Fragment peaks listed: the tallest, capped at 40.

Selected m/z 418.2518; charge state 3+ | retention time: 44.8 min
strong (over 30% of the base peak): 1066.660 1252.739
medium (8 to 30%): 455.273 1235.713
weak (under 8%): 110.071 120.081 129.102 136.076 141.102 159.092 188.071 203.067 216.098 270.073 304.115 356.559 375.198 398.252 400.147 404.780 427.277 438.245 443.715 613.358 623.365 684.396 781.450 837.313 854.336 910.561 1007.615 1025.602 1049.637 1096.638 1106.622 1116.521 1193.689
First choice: RAVAGPALRRW (prob. 90%)
PTMs: none
Chemical formula: C56H93N21O12
Calculated mass: 1251.7313 Da
Precursor mass error: +1.8 ppm
Bonds covered: 5 of 10
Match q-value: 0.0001
From protein: Collagen alpha-2(IV) chain (COL4A2, P08572)
Location: 6-16
Species: Homo sapiens
Residues the ladder does not order: V3-A4, P6-A7, L8-W11
Matched peaks:
mz,ion
159.092,W immonium
398.252,b4
427.277,a5
438.245,b5-NH3
455.273,b5
613.358,y4-NH3
623.365,b7
684.396,y5-NH3
781.450,y6-NH3
1025.602,y9
1096.638,y10
1252.739,precursor

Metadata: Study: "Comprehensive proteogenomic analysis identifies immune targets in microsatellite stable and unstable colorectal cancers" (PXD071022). Material from Homo sapiens was analysed. Recorded for this sample: material: primary tumor tissue (colon); clinical group: colorectal adenocarcinoma; extract: HLA class I peptides (W6/32 immunoprecipitation). No digest: the peptides were measured without adding a protease. Analysis was carried out on Orbitrap Ascend.